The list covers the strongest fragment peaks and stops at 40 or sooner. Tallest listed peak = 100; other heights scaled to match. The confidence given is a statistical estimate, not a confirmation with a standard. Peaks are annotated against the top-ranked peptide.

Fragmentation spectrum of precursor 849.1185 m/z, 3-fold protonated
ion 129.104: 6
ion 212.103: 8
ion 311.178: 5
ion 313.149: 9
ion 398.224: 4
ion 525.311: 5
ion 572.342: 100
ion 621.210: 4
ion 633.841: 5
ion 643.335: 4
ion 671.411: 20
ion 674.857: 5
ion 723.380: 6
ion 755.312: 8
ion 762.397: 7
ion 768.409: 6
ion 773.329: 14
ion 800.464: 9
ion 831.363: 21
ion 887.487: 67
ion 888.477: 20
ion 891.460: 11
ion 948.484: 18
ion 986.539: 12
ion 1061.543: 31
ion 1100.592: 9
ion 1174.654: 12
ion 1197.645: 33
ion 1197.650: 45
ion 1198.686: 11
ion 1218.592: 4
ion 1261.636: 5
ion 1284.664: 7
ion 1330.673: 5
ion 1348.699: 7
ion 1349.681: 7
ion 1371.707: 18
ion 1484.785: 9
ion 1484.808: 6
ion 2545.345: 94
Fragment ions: 572.342 (y5); 2545.345 (precursor); 887.487 (y8); 1197.650 (y11); 1061.543 (b9); 671.411 (y6); 948.484 (b8); 1371.707 (y13); 986.539 (y9); 1174.654 (b10); 891.460 (b7); 1484.785 (y14); 800.464 (y7); 313.149 (int PSQ); 1100.592 (y10); 212.103 (int PN); 762.397 (b6); 1284.664 (y12); 1348.699 (b12); 723.380 (b13^2+); 129.104 (y1-18); 674.857 (b12^2+); 1330.673 (b12-18); 633.841 (y12-18^2+)
Sequence: LKEEYVEGILSSPNVSEVPSQLK (0.99)
Mods: none
Formula: C113H185N27O39
Calculated monoisotopic mass: 2544.3323 Da
Intensity explained: 77%
Bond coverage: 13 of 22
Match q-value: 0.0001

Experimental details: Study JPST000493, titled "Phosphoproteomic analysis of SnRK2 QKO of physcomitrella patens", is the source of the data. Recorded for this sample: organism: Physcomitrella patens. Digest: trypsin. Recorded on TripleTOF 5600.